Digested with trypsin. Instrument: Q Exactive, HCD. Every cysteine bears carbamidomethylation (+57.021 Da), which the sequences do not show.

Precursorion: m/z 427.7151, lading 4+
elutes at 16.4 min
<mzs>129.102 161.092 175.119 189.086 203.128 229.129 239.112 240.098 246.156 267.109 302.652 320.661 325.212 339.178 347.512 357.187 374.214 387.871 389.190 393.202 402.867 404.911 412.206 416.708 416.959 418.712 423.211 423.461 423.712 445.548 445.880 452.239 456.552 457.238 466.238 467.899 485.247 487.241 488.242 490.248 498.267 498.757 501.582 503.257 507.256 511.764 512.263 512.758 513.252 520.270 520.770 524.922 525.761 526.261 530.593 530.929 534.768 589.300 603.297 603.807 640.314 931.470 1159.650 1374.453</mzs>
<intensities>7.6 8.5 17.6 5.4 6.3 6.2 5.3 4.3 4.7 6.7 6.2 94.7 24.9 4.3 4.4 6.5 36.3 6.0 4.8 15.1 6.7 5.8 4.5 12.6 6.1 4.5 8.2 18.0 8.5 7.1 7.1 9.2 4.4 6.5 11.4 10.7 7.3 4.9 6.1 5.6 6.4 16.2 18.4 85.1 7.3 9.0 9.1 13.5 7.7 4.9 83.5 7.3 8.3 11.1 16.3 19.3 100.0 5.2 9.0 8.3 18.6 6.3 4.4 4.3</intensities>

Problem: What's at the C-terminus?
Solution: Arginine, i.e. R.

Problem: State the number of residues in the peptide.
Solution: 15 residues in total.

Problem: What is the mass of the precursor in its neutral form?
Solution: The calculation (m/z − 1.00728) × 4 returns 1706.831 Da.

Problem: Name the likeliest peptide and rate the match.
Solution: TSTGRRQGSHHEQAR (prob. 99%)

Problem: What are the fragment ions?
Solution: 161.09 = a2 | 175.12 = y1 | 189.09 = b2 | 229.13 = y2-NH3 | 239.11 = HE-CO internal | 246.16 = y2 | 267.11 = HE internal | 320.66 = y5(2+) | 357.19 = y3-NH3 | 374.21 = y3 | 389.19 = y6(2+) | 423.21 = precursor-H2O(4+) | 423.46 = precursor-NH3(4+) | 423.71 = precursor-NH3(4+) isotope | 445.55 = b12(3+) | 445.88 = b12(3+) isotope | 457.24 = b9-H2O(2+) | 466.24 = b9(2+) | 485.25 = b5-H2O | 503.26 = b5 | 507.26 = y13(3+) | 525.76 = b10-H2O(2+) | 534.77 = b10(2+) | 603.30 = b11(2+) | 640.31 = y5 | 931.47 = b9

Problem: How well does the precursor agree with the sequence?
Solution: The m/z should be 427.7150 in theory, so the error is +0.2 ppm.

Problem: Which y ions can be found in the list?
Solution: y1, y2, y3, y5, y6 and y13.

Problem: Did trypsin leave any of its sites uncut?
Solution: 2 in total, after R5 and R6.